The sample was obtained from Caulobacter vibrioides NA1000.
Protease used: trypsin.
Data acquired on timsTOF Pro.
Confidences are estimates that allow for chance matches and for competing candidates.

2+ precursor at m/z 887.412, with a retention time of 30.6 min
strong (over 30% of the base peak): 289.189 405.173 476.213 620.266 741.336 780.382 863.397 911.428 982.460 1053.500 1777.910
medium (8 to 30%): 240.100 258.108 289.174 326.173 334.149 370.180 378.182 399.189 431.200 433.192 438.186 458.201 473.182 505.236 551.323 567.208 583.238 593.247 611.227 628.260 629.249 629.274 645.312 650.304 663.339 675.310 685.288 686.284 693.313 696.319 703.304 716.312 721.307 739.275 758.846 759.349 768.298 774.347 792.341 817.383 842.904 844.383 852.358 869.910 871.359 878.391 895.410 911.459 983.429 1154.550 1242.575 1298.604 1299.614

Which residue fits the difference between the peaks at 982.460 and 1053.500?
The two peaks differ by 71.040; this matches alanine (A), residue mass 71.037.

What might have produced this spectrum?
AADFAGSTAAMNDYVAAK (confidence 99%)

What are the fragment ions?
1053.500 = y10, 476.213 = b5, 780.382 = y7, 982.460 = y9, 620.266 = b7, 289.189 = y3, 863.397 = b10, 911.428 = y8, 405.173 = b4, 551.323 = y5, 774.347 = b9-18, 792.341 = b9, 721.307 = b8, 458.201 = b5-18, 759.349 = y15^2+ isotope, 1154.550 = y11, 878.391 = p-18^2+, 258.108 = b3, 1298.604 = y13, 240.100 = b3-18, 758.846 = y15^2+, 703.304 = b8-18